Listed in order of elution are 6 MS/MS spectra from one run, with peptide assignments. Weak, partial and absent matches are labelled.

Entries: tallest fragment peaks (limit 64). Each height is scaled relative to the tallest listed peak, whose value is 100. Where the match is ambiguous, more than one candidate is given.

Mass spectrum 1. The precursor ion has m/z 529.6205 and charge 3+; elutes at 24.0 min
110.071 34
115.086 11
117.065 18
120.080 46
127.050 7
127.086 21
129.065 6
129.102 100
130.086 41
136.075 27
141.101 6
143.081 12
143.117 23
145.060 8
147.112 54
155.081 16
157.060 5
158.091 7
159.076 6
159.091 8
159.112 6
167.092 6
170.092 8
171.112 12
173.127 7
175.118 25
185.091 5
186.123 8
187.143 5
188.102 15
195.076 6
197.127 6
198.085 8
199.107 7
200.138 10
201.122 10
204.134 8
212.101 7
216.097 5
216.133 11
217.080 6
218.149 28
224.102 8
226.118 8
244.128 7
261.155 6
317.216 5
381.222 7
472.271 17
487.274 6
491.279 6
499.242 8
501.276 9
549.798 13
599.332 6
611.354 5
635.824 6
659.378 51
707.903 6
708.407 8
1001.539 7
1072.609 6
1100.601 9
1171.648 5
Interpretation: DGPPTKREELFVAK
P(correct): 75%
Also possible: other (prob. 25%)
Matched peaks: y1 = 147.112 | y2 = 218.149 | y3 = 317.216 | y3(2+) = 159.112 | y11(2+) = 659.378 | y12(2+) = 707.903 | y12(3+) = 472.271 | y13(3+) = 491.279 | b11(2+) = 635.824 | y1-H2O = 129.102 | y1-NH3 = 130.086 | y2-H2O = 200.138 | y2-NH3 = 201.122 | y8-H2O(2+) = 487.274 | a2 = 145.060 | immonium F = 120.080 | y12(2+) M+1 = 708.407

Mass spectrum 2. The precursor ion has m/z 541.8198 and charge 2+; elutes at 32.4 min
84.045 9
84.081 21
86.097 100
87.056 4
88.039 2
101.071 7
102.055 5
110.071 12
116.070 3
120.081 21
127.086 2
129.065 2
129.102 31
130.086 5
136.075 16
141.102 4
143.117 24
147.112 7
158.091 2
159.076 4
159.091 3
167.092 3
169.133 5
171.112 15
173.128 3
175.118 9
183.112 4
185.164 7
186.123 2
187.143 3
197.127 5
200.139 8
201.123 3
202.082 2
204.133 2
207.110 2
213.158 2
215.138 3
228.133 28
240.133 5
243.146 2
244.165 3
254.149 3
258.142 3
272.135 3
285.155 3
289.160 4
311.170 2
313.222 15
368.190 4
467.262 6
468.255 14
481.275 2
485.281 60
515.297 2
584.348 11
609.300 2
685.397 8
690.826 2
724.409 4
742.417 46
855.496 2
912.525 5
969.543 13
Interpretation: no reliable match

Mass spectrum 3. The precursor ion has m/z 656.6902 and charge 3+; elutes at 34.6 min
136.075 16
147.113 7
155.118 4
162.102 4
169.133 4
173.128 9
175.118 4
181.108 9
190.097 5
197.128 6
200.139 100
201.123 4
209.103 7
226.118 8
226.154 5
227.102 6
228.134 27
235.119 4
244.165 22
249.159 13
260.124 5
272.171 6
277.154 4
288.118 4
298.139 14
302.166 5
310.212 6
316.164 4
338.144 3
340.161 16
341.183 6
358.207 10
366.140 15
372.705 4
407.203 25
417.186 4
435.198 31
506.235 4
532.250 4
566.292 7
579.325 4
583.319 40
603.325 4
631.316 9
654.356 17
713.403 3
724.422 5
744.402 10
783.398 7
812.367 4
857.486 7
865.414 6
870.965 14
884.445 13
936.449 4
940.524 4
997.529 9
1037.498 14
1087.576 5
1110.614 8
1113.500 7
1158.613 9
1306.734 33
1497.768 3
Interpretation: no peptide assigned

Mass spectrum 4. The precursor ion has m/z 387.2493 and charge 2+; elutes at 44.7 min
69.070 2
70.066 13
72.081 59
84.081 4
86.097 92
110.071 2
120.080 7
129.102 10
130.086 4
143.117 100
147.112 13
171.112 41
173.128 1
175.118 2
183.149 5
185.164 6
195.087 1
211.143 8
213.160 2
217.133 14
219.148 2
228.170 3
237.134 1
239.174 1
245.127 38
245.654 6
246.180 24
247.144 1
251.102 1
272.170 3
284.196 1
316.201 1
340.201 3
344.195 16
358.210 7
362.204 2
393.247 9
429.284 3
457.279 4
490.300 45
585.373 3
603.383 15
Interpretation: AVIPFVK
P(correct): 85%
Also possible: other (prob. 15%)
Molecular formula: C39H64N8O8 | Error: -0.9 ppm | Matched intensity: 95% | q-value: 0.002
Matched peaks: y1 = 147.112 | y2 = 246.180 | y3 = 393.247 | y4 = 490.300 | y4(2+) = 245.654 | y5 = 603.383 | b2 = 171.112 | b3 = 284.196 | y1-H2O = 129.102 | y1-NH3 = 130.086 | y2-H2O = 228.170 | a2 = 143.117 | int(IP-CO) = 183.149 | int(VI-CO) = 185.164 | int(IP) = 211.143 | int(VI) = 213.160 | int(PF-CO) = 217.133 | int(FV-CO) = 219.148 | int(PF) = 245.127 | int(FV) = 247.144 | int(PFV) = 344.195 | int(IPF) = 358.210 | int(VIPF) = 457.279 | immonium P = 70.066 | immonium V = 72.081 | immonium K-NH3 = 84.081 | immonium L/I = 86.097 | immonium F = 120.080

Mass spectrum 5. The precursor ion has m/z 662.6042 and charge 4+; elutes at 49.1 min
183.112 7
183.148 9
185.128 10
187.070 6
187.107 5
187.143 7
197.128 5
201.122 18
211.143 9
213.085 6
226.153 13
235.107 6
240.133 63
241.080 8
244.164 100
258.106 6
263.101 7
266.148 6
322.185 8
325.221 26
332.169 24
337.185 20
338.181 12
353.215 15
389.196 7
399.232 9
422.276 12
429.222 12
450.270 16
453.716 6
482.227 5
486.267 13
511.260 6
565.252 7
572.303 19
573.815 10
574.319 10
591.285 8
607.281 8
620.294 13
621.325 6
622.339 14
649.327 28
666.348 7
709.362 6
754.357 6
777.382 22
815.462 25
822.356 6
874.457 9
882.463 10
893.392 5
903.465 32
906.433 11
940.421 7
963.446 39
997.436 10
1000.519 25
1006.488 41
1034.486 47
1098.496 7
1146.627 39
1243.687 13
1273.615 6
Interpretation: unidentified

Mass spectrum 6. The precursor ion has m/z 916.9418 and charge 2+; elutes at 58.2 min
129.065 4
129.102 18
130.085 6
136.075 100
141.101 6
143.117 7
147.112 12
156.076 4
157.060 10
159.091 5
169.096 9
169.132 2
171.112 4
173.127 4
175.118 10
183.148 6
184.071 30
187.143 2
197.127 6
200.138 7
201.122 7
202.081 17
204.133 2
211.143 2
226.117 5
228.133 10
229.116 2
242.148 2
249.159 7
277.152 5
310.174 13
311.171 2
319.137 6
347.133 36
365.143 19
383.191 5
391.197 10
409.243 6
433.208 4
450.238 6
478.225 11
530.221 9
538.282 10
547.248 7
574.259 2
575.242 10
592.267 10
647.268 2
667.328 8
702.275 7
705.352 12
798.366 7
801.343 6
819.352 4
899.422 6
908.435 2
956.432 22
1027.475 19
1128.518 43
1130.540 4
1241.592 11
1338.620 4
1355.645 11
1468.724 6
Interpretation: not identified

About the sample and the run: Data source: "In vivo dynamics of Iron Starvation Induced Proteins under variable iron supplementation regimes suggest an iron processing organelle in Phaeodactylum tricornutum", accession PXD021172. Source species: Phaeodactylum tricornutum. Sample conditions: material: cells. The sample was digested using trypsin. The peptides were measured on Q Exactive Plus.